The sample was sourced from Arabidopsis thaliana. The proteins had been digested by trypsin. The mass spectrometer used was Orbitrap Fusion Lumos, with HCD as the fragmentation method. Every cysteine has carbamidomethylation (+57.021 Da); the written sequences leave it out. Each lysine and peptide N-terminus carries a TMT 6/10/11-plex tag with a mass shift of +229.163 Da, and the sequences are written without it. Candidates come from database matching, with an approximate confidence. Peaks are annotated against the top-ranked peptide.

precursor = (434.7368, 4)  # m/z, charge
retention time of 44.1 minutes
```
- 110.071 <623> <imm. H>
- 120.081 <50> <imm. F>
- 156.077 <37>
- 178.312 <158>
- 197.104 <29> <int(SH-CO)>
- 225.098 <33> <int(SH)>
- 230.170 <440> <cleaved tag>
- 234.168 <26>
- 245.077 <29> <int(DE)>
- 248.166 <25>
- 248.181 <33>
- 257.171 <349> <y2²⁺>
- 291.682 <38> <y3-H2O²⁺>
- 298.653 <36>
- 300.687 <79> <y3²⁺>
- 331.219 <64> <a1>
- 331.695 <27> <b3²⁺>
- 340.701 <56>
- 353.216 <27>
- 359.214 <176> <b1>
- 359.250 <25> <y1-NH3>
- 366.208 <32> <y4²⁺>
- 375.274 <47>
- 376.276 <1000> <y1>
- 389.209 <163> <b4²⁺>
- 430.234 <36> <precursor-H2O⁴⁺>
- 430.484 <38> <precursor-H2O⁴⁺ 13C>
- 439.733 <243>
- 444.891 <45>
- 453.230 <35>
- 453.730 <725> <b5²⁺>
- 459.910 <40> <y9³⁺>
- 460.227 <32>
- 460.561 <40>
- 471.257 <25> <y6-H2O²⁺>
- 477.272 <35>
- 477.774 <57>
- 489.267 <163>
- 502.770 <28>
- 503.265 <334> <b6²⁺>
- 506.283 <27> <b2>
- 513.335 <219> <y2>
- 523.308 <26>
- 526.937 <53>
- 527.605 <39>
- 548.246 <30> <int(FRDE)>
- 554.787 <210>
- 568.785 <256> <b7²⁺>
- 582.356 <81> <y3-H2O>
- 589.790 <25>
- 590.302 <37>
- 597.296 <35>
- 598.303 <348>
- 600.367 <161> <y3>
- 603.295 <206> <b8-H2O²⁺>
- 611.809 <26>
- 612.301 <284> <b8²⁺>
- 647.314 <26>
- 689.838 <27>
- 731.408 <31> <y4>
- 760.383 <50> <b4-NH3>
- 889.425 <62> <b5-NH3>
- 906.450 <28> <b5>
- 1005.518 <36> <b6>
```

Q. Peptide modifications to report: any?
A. No modifications to list.

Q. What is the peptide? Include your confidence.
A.
* EFRDEVMSHK - confident, 99%

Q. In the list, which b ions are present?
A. b1, b2, b3, b4, b5, b6, b7 and b8.

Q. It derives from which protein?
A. Phospholipase A1-IIdelta (At2g42690, Q9SJI7), residues 276 to 285 (other genes whose proteins hold it: 1).

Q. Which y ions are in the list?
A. y1, y2, y3, y4 and y9.

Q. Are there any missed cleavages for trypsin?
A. Missed sites: 1, after R3.